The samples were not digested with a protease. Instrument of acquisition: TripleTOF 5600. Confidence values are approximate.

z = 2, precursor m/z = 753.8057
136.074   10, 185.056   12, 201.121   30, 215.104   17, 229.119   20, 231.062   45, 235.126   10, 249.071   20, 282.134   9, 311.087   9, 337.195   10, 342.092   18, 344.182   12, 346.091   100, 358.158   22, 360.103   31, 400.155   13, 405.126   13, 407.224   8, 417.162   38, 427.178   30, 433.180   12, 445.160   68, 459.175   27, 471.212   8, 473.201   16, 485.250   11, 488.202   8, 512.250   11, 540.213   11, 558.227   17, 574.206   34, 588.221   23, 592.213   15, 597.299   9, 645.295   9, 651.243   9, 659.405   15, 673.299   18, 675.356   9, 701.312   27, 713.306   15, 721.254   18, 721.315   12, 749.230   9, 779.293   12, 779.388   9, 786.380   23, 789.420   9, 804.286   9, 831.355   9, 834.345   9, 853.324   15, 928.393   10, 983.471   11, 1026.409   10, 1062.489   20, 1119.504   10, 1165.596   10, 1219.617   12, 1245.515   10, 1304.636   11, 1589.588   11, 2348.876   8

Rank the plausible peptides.
1. DDDVIDIEDDLDD [0.99]

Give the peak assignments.
ion	m/z
b2	231.062
y2	249.071
int. EDD-18	342.092
b3	346.091
int. DIE	358.158
int. EDD	360.103
a4	417.162
b4	445.160
y4-18	459.175
y5-18	574.206
y5	592.213
y6	721.254
y7	834.345

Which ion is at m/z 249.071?
The ion at m/z 249.071 is y2, corresponding to the last 2 residues (DD), charge 1+.